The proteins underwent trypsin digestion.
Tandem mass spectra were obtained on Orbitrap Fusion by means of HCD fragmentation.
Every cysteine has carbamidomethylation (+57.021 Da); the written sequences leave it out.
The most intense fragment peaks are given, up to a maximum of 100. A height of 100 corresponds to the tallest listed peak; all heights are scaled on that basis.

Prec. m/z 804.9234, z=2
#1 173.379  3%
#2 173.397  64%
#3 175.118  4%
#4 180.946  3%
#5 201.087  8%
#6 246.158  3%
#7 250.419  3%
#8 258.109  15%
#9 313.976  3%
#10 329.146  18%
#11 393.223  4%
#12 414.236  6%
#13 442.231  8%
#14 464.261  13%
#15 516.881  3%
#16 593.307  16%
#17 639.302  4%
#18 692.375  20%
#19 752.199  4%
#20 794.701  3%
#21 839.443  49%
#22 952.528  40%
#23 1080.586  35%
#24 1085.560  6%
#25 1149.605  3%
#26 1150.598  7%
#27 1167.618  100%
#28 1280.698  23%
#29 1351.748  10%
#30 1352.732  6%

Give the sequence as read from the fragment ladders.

The precursor m/z of 804.9234 at charge 2+ translates to a neutral mass of 1607.832 Da.

y ladder, starting at 19.018 for water plus a proton, read from the C-terminus:
y1 175.118: +156.100 = R
y2 246.158: +71.040 = A
y3 393.223: +147.065 = F
y4 464.261: +71.038 = A
y5 593.307: +129.046 = E
y6 692.375: +99.068 = V
y7 839.443: +147.068 = F
y8 952.528: +113.085 = L/I
y9 1080.586: +128.058 = Q
y10 1167.618: +87.032 = S
y11 1280.698: +113.080 = L/I
y12 1351.748: +71.050 = A
Mass difference, last y ion to MH+: 257.09 = a mass that would fit C(+57.02) + P, or E + Q

b-ion ladder, read starting at the N-terminus, from a single proton (1.007):
b? 258.109: +257.102 = a mass that would fit A + W, or C(+57.02) + P, or E + Q
b? 329.146: +71.037 = A
b? 442.231: +113.085 = L/I

Sequence with mass gaps: [257.102 Da]ALSQLFVEAFAR. L = Leu or Ile.

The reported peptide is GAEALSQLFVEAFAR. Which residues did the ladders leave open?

GAE weighs 257.101, for the gap of 257.102.
The whole peptide comes to 1607.831 Da, against 1607.832 measured.

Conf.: 99%
What each peak is: {"175.118": "y1", "201.087": "int. AE", "246.158": "y2", "258.109": "b3", "329.146": "b4", "393.223": "y3", "414.236": "a5", "442.231": "b5", "464.261": "y4", "593.307": "y5", "692.375": "y6", "839.443": "y7", "952.528": "y8", "1080.586": "y9", "1149.605": "y10-H2O", "1150.598": "y10-NH3", "1167.618": "y10", "1280.698": "y11", "1351.748": "y12"}